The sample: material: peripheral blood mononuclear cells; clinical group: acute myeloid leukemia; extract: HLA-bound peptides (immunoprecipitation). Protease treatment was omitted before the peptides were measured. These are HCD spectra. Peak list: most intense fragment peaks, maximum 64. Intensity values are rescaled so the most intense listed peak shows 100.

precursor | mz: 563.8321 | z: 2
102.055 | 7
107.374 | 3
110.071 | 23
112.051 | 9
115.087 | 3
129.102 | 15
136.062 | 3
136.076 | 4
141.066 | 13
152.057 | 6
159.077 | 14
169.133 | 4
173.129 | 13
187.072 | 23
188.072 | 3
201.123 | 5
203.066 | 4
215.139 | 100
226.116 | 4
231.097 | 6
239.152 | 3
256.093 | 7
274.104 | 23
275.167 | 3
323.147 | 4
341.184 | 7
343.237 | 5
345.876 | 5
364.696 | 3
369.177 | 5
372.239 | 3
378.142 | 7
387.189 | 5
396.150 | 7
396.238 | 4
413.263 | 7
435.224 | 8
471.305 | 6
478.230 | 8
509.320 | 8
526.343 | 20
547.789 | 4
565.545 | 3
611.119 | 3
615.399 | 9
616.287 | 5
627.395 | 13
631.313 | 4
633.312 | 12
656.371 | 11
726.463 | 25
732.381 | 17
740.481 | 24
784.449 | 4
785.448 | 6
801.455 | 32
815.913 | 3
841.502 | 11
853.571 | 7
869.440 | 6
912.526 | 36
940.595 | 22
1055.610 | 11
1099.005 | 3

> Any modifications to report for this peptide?
No modification to report.

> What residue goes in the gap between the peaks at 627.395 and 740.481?
A difference of 113.086 is observed; it matches leucine or isoleucine (L/I), residue mass 113.084.

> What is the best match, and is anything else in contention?
ADSIIRQKPV
Estimated confidence: firm

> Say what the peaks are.
y2 at 215.139; y3 at 343.237; y5 at 627.395; y6 at 740.481; y7 at 853.571; y8 at 940.595; y9 at 1055.610; b2 at 187.072; b3 at 274.104; b4 at 387.189; b6 at 656.371; b8 at 912.526; b3-H2O at 256.093; b4-H2O at 369.177; a2 at 159.077; internal-SI-CO at 173.129; internal-SI at 201.123; internal-DS at 203.066; internal-RQK at 413.263; internal-IRQK at 526.343